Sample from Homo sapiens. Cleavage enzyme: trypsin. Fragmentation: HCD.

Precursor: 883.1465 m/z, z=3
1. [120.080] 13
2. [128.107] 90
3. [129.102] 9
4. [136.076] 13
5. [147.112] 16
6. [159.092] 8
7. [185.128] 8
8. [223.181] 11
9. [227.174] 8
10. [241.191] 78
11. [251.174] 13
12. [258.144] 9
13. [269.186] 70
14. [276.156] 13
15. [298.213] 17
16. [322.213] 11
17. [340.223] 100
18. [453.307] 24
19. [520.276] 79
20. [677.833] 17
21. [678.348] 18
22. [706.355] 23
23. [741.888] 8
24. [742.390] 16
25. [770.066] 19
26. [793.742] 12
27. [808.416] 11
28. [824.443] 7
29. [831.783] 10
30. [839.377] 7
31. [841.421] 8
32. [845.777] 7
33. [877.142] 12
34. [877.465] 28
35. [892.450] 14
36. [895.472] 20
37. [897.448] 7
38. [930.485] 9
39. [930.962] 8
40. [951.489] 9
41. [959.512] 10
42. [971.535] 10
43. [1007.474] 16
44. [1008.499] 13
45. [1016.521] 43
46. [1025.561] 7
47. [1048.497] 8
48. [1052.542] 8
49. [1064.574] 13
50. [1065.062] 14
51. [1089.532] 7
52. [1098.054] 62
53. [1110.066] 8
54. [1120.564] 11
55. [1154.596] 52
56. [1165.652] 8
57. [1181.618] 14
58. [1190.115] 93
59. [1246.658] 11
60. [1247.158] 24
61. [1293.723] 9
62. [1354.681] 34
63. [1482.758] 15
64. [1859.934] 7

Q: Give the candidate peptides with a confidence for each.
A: (+42.01)-LLALYNQGHIKPHIDSVWPFEK
Probability correct: 0.90

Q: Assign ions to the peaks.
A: 120.08 [imm. F]; 128.11 [a1]; 129.10 [y1-H2O]; 136.08 [imm. Y]; 147.11 [y1]; 159.09 [imm. W]; 185.13 [int. LA]; 241.19 [a2]; 251.17 [b2-H2O]; 258.14 [y2-H2O]; 269.19 [b2]; 276.16 [y2]; 298.21 [int. LAL]; 322.21 [b3-H2O]; 340.22 [b3]; 453.31 [b4]; 520.28 [y4]; 677.83 [y11++]; 706.36 [y5]; 741.89 [y12++]; 770.07 [y19+++]; 793.74 [y20+++]; 877.14 [precursor-H2O+++]; 877.47 [precursor-NH3+++]; 892.45 [y7]; 895.47 [y15++]; 959.51 [y16++]; 971.54 [b17++]; 1007.47 [y8]; 1016.52 [y17++]; 1052.54 [b9]; 1064.57 [b18++]; 1089.53 [y18-NH3++]; 1098.05 [y18++]; 1120.56 [y9]; 1154.60 [y19++]; 1165.65 [b10]; 1181.62 [y20-NH3++]; 1190.12 [y20++]; 1246.66 [y21++]; 1247.16 [y21++ isotope]; 1293.72 [b11]; 1354.68 [y11]; 1482.76 [y12]